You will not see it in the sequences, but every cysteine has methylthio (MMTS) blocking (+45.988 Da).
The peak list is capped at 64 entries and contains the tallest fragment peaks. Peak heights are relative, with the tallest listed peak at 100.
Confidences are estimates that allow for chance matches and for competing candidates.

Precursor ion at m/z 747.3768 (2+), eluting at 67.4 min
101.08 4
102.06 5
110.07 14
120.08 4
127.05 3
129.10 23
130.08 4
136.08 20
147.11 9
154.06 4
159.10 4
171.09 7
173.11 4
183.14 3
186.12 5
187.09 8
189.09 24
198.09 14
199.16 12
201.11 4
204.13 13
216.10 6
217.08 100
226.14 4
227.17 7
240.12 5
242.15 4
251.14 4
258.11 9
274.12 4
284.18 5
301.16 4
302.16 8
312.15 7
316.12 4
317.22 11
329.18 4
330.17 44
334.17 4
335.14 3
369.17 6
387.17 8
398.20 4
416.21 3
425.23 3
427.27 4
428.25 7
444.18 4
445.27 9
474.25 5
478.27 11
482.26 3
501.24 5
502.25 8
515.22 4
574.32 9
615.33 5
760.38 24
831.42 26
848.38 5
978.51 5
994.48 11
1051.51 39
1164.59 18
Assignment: SEILGYAGEEQLGK (0.99)
Elemental formula: C65H104N16O24; Theoretical neutral mass: 1492.7409 Da; Precursor mass error: -1.3 ppm; Backbone bonds with an ion: 10 of 13; Observed mass: 1492.739 Da; Stretches of unproven order: S1-E2, G8-E9, G13-K14
Peak labels:
136.08 immonium Y
186.12 y2-H2O
189.09 a2
204.13 y2
217.08 b2
312.15 b3-H2O
317.22 y3
330.17 b3
425.23 b4-H2O
427.27 y4-H2O
428.25 y4-NH3
445.27 y4
482.26 b5-H2O
574.32 y5
760.38 y7
831.42 y8
994.48 y9
1051.51 y10
1164.59 y11

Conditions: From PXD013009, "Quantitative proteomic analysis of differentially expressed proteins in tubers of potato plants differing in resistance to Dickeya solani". The material is from Solanum tuberosum. Sample details: material: tuber tissue. The proteins had been digested by trypsin. The instrument used was Q Exactive.